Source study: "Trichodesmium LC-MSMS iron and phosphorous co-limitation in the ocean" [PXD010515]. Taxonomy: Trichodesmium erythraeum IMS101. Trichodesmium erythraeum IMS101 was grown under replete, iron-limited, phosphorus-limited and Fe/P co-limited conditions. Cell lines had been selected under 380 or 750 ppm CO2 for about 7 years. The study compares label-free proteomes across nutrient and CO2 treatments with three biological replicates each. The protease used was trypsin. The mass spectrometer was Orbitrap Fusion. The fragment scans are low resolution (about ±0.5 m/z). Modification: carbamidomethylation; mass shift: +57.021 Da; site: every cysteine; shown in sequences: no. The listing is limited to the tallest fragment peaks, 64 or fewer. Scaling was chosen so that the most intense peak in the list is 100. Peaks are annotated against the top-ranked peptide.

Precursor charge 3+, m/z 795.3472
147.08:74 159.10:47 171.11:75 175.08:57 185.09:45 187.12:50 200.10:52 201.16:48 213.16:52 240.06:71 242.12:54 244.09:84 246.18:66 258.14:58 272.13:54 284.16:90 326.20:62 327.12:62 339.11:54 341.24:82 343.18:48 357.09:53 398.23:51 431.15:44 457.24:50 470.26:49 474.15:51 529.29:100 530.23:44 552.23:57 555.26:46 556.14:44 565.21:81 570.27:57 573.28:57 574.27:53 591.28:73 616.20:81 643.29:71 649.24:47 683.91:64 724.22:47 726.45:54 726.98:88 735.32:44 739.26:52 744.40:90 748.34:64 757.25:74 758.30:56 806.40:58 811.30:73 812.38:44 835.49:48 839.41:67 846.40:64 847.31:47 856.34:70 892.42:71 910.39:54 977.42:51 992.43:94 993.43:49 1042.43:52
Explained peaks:
147.08,y1 +K
246.18,y2 +V
565.21,y5 +GDM[+15.9949]
811.30,y7 +MD
910.39,y8 +V
757.25,b7
856.34,b8 +V
1042.43,b10 +DA
812.38,y7 iso1
Candidates, best first:
- GHDCSSIVDASLTMVMDGDM[+15.9949]VK (confidence 65%)
- GHDCSSIVDASLTMVM[+15.9949]DGDMVK (confidence 20%)
Measured neutral mass: 2383.020 Da